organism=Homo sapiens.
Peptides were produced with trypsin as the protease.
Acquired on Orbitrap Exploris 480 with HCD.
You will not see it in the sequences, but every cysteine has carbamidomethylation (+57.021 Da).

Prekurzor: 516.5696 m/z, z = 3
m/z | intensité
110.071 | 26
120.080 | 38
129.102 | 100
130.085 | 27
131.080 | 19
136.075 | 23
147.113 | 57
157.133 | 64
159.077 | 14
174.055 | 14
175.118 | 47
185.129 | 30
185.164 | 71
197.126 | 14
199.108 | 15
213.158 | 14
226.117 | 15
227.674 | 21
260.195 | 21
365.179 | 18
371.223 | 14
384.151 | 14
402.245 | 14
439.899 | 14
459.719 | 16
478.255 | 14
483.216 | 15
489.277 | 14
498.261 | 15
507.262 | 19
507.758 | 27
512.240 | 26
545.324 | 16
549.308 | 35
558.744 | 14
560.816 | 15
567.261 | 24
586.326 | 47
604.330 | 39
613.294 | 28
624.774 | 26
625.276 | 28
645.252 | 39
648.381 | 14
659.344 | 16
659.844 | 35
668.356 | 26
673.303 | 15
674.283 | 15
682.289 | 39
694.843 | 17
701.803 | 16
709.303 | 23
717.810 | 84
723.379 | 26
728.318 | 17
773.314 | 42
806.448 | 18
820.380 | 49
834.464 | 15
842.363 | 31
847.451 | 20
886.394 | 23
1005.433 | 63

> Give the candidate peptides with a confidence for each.
1) IADDKYNDTFW[Dioxidation]K	very likely

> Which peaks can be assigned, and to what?
147.113 y1, 365.179 y2, 512.240 y3, 613.294 y4, 728.318 y5, 842.363 y6, 1005.433 y7, 567.261 y8²⁺, 624.774 y9²⁺, 682.289 y10²⁺, 717.810 y11²⁺, 185.129 b2, 820.380 b7, 129.102 y1-H2O, 130.085 y1-NH3, 558.744 y8-NH3²⁺, 709.303 y11-NH3²⁺, 157.133 a2, 120.080 imm F, 136.075 imm Y, 625.276 y9²⁺ isotope

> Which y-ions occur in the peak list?
y1, y2, y3, y4, y5, y6, y7, y8, y9, y10 and y11.

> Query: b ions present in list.
b2 and b7.

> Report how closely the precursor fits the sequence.
The mass error is -4.5 ppm, as the calculated m/z is 516.5719.